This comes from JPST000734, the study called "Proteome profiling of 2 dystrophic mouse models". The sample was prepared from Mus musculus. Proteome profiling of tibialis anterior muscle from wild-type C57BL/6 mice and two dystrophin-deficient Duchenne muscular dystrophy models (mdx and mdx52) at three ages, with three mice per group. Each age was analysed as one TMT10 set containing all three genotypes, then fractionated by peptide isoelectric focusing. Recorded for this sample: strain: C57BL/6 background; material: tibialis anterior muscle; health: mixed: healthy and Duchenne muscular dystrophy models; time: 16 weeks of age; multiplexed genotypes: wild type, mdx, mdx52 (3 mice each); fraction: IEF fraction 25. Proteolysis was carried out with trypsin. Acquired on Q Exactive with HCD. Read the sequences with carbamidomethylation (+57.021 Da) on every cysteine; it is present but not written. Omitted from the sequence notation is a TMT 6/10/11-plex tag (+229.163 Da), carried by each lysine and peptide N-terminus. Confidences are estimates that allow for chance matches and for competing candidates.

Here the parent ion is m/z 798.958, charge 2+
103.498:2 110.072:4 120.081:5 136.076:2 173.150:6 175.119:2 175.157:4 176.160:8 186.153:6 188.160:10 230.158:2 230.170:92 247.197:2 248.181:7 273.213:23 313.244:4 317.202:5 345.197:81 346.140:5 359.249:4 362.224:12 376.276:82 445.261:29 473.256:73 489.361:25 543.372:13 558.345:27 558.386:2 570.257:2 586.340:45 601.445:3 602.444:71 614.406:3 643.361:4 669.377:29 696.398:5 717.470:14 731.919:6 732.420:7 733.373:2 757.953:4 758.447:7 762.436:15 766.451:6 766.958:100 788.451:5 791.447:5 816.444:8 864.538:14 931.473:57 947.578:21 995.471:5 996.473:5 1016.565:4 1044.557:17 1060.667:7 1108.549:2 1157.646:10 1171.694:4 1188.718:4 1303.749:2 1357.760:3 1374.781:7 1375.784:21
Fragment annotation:
120.081,Imm-F
230.170,tag ion
317.202,a1
345.197,b1
359.249,y1-NH3
376.276,y1
445.261,a2
473.256,b2
489.361,y2
558.345,a3
586.340,b3
602.444,y3
669.377,b4-CH4SO
717.470,y4
733.373,b4
766.958,prec-CH4SO++
816.444,b5-CH4SO
864.538,y5
931.473,b6-CH4SO
947.578,y6-CH4SO
995.471,b6
996.473,b6 isotope
1044.557,b7-CH4SO
1060.667,y7-CH4SO
1108.549,b7
1157.646,b8-CH4SO
1188.718,y8-CH4SO
Ranking:
1. DQLM[+15.9949]FDLLK - 99%
Mods: oxidation on M4 | Elemental formula: C67[13C]8H123N13[15N]2O20S | Share of listed intensity explained: 79% | Bond coverage: 8 of 8 | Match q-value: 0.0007 | From protein: Dual E2 ubiquitin-conjugating enzyme/E3 ubiquitin-protein ligase BIRC6 (Birc6, O88738) | Residues the ladder does not order: none